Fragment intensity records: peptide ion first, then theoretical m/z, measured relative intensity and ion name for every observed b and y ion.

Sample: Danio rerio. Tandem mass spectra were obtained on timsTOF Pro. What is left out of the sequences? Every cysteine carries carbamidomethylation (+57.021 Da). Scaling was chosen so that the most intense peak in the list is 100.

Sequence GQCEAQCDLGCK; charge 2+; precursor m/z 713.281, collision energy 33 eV
* 307.143 -> 18 <y2>
* 346.118 -> 39 <b3>
* 364.165 -> 50 <y3>
* 475.161 -> 54 <b4>
* 477.249 -> 50 <y4>
* 546.198 -> 19 <b5>
* 592.276 -> 20 <y5>
* 674.256 -> 32 <b6>
* 752.307 -> 100 <y6>
* 880.365 -> 21 <y7>
* 949.314 -> 36 <b8>
* 951.402 -> 24 <y8>
* 1080.445 -> 19 <y9>
* 1240.475 -> 50 <y10>

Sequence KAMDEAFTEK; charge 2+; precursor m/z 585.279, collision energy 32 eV
* 276.155 -> 80 <y2>
* 331.180 -> 17 <b3>
* 377.203 -> 100 <y3>
* 446.207 -> 24 <b4>
* 524.271 -> 43 <y4>
* 575.249 -> 68 <b5>
* 595.309 -> 41 <y5>
* 646.286 -> 51 <b6>
* 724.351 -> 28 <y6>
* 793.355 -> 28 <b7>
* 839.378 -> 32 <y7>
* 894.403 -> 20 <b8>
* 970.419 -> 57 <y8>
* 1023.445 -> 7 <b9>
* 1041.456 -> 21 <y9>

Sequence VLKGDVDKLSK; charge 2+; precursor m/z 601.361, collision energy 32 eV
* 234.145 -> 14 <y2>
* 341.255 -> 45 <b3>
* 347.229 -> 49 <y3>
* 475.324 -> 100 <y4>
* 513.303 -> 43 <b5>
* 590.351 -> 70 <y5>
* 612.372 -> 34 <b6>
* 689.419 -> 32 <y6>
* 727.398 -> 77 <b7>
* 804.446 -> 68 <y7>
* 855.493 -> 31 <b8>
* 861.468 -> 81 <y8>
* 968.578 -> 82 <b9>
* 989.563 -> 84 <y9>
* 1055.609 -> 24 <b10>
* 1102.647 -> 12 <y10>

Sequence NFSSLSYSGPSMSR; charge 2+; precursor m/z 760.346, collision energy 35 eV
* 262.119 -> 100 <b2>
* 262.151 -> 51 <y2>
* 349.151 -> 75 <b3>
* 393.191 -> 8 <y3>
* 436.183 -> 44 <b4>
* 480.223 -> 27 <y4>
* 549.267 -> 32 <b5>
* 577.276 -> 38 <y5>
* 634.298 -> 48 <y6>
* 636.299 -> 35 <b6>
* 721.330 -> 32 <y7>
* 799.362 -> 52 <b7>
* 884.393 -> 11 <y8>
* 886.394 -> 9 <b8>
* 943.416 -> 10 <b9>
* 971.425 -> 46 <y9>
* 1084.509 -> 35 <y10>
* 1127.500 -> 9 <b11>
* 1171.541 -> 9 <y11>
* 1258.573 -> 30 <y12>

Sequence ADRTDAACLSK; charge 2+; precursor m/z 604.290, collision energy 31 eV
* 234.145 -> 53 <y2>
* 343.172 -> 49 <b3>
* 347.229 -> 64 <y3>
* 444.220 -> 46 <b4>
* 507.260 -> 37 <y4>
* 559.247 -> 88 <b5>
* 578.297 -> 24 <y5>
* 630.284 -> 65 <b6>
* 649.334 -> 100 <y6>
* 701.321 -> 100 <b7>
* 764.361 -> 11 <y7>
* 861.352 -> 96 <b8>
* 865.408 -> 39 <y8>
* 974.436 -> 21 <b9>
* 1061.468 -> 29 <b10>

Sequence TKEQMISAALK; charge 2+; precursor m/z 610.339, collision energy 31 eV
* 260.197 -> 59 <y2>
* 331.234 -> 23 <y3>
* 359.193 -> 71 <b3>
* 402.271 -> 75 <y4>
* 487.251 -> 75 <b4>
* 489.303 -> 43 <y5>
* 602.387 -> 52 <y6>
* 618.292 -> 100 <b5>
* 731.376 -> 34 <b6>
* 733.428 -> 64 <y7>
* 818.408 -> 66 <b7>
* 861.486 -> 70 <y8>
* 960.482 -> 57 <b9>
* 990.529 -> 34 <y9>
* 1073.566 -> 16 <b10>

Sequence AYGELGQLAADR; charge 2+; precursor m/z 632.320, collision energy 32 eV
* 235.108 -> 100 <b2>
* 292.129 -> 48 <b3>
* 361.183 -> 46 <y3>
* 421.172 -> 38 <b4>
* 432.220 -> 11 <y4>
* 534.256 -> 30 <b5>
* 545.304 -> 26 <y5>
* 591.277 -> 67 <b6>
* 673.363 -> 68 <y6>
* 719.336 -> 24 <b7>
* 730.384 -> 37 <y7>
* 832.420 -> 21 <b8>
* 843.468 -> 25 <y8>
* 1029.532 -> 31 <y10>
* 1089.521 -> 45 <b11>

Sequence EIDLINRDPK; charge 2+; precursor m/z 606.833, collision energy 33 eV
* 243.134 -> 6 <b2>
* 244.166 -> 28 <y2>
* 358.161 -> 30 <b3>
* 359.193 -> 23 <y3>
* 471.245 -> 19 <b4>
* 515.294 -> 12 <y4>
* 584.329 -> 10 <b5>
* 629.337 -> 47 <y5>
* 742.421 -> 41 <y6>
* 854.473 -> 8 <b7>
* 855.505 -> 22 <y7>
* 969.500 -> 100 <b8>
* 970.532 -> 23 <y8>
* 1083.616 -> 10 <y9>

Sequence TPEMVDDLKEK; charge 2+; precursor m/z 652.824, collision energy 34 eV
* 276.155 -> 30 <y2>
* 328.150 -> 84 <b3>
* 404.250 -> 46 <y3>
* 459.191 -> 16 <b4>
* 517.334 -> 100 <y4>
* 558.259 -> 21 <b5>
* 632.361 -> 33 <y5>
* 673.286 -> 43 <b6>
* 747.388 -> 74 <y6>
* 788.313 -> 29 <b7>
* 846.457 -> 37 <y7>
* 901.397 -> 21 <b8>
* 977.497 -> 62 <y8>
* 1029.492 -> 21 <b9>
* 1106.540 -> 53 <y9>
* 1203.593 -> 16 <y10>

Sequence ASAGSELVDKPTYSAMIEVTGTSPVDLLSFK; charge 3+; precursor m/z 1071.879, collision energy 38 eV
* 374.167 -> 42 <b5>
* 381.213 -> 35 <y3>
* 494.297 -> 30 <y4>
* 607.381 -> 13 <y5>
* 632.843 -> 82 <y12^2>
* 715.362 -> 55 <b8>
* 804.882 -> 50 <b16^2>
* 918.529 -> 32 <y8>
* 925.946 -> 36 <b18^2>
* 975.480 -> 43 <b19^2>
* 1005.562 -> 64 <y9>
* 1026.004 -> 100 <b20^2>
* 1054.514 -> 13 <b21^2>
* 1105.038 -> 17 <b22^2>
* 1106.609 -> 32 <y10>
* 1163.631 -> 31 <y11>
* 1363.747 -> 67 <y13>
* 1460.728 -> 17 <b29^2>

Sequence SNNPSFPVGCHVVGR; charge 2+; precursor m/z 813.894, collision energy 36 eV
* 202.082 -> 27 <b2>
* 232.140 -> 26 <y2>
* 316.125 -> 100 <b3>
* 331.209 -> 47 <y3>
* 413.178 -> 41 <b4>
* 430.277 -> 16 <y4>
* 500.210 -> 50 <b5>
* 567.336 -> 24 <y5>
* 647.278 -> 88 <b6>
* 727.367 -> 50 <y6>
* 744.331 -> 26 <b7>
* 784.388 -> 30 <y7>
* 843.400 -> 11 <b8>
* 883.457 -> 44 <y8>
* 980.509 -> 47 <y9>
* 1060.452 -> 10 <b10>
* 1127.578 -> 13 <y10>
* 1214.610 -> 26 <y11>
* 1296.579 -> 10 <b12>
* 1311.663 -> 12 <y12>